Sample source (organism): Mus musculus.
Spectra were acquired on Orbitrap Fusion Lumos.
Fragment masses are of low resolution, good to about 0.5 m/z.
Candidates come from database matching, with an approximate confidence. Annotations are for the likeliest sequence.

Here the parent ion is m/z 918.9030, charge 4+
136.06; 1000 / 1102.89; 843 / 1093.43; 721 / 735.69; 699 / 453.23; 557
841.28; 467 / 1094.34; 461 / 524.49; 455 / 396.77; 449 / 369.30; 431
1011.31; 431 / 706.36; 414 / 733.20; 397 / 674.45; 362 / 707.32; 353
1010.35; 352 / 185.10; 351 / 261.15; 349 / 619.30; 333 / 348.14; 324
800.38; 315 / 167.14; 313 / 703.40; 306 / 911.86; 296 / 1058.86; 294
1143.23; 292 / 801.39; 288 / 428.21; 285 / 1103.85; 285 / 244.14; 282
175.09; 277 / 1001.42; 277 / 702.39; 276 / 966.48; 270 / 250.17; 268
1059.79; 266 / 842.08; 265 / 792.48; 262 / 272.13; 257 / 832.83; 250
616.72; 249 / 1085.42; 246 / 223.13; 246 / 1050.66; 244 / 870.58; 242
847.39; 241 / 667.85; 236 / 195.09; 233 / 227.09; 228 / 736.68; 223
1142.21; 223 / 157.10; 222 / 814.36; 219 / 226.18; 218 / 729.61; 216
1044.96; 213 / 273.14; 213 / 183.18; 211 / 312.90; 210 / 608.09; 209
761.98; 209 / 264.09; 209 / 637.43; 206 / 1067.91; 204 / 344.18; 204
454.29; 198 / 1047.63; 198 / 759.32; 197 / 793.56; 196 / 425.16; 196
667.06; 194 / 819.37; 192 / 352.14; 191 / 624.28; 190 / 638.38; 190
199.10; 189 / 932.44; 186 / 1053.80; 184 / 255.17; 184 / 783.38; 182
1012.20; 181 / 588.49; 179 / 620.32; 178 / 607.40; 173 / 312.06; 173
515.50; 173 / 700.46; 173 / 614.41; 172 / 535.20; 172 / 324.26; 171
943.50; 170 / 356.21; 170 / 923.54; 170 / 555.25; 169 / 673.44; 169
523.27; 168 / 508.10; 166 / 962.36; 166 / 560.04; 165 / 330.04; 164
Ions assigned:
y1 175.09
y2 272.13
y3 428.21
y5 624.28
y7 792.48
y7^2 396.77
y10 1047.63
y10^2 524.49
y14^2 735.69
y16^2 841.28
y19^3 674.45
y20^3 706.36
b2 199.10
y1-18 157.10
b7-18 800.38
b3-18 or y6^2 348.14
y11^2 or b5 560.04
y19^2 or y20-98^2 1010.35
b19-18^2 or y21-98^2 1093.43
Plausible peptides:
1) TPS[Phospho]PPEEPS[Phospho]PLPS[Phospho]PTAS[Phospho]PNHTLAPASPAPVRPR: 30%
2) T[Phospho]PS[Phospho]PPEEPS[Phospho]PLPSPTAS[Phospho]PNHTLAPASPAPVRPR: 20%
3) T[Phospho]PS[Phospho]PPEEPSPLPS[Phospho]PTAS[Phospho]PNHTLAPASPAPVRPR: 15%
4) TPS[Phospho]PPEEPS[Phospho]PLPSPT[Phospho]AS[Phospho]PNHTLAPASPAPVRPR: 10%
The fragments leave the site open.
Measured neutral mass: 3671.583 Da